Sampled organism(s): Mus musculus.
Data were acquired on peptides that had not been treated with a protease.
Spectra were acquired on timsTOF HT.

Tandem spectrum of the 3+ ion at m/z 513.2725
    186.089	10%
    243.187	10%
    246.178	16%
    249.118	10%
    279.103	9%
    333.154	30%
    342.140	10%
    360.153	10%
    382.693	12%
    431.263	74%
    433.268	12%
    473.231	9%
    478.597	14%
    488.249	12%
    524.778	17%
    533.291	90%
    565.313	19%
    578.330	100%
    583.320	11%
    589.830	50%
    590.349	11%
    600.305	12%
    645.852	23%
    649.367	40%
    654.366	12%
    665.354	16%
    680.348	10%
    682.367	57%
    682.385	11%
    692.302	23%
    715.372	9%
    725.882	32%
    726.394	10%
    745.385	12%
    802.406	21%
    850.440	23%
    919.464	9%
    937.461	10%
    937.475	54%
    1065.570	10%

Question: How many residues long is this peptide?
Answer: Residues: 16.

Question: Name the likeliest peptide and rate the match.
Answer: SSGQLKSGGSAFGQVK, probability 99%

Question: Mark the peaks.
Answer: 246.178 (y2), 431.263 (y4), 578.330 (y5), 649.367 (y6), 850.440 (y9), 937.475 (y10), 1065.570 (y11), 533.291 (y11²⁺), 589.830 (y12²⁺), 682.367 (y14²⁺), 725.882 (y15²⁺), 360.153 (b4), 473.231 (b5), 745.385 (b8), 802.406 (b9), 919.464 (y10-H2O), 524.778 (y11-NH3²⁺), 342.140 (b4-H2O), 583.320 (b6-H2O), 186.089 (GQ internal), 333.154 (FGQ internal)

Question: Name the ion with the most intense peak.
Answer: That peak, m/z 578.330, is y5: the last 5 residues (FGQVK), charge 1+.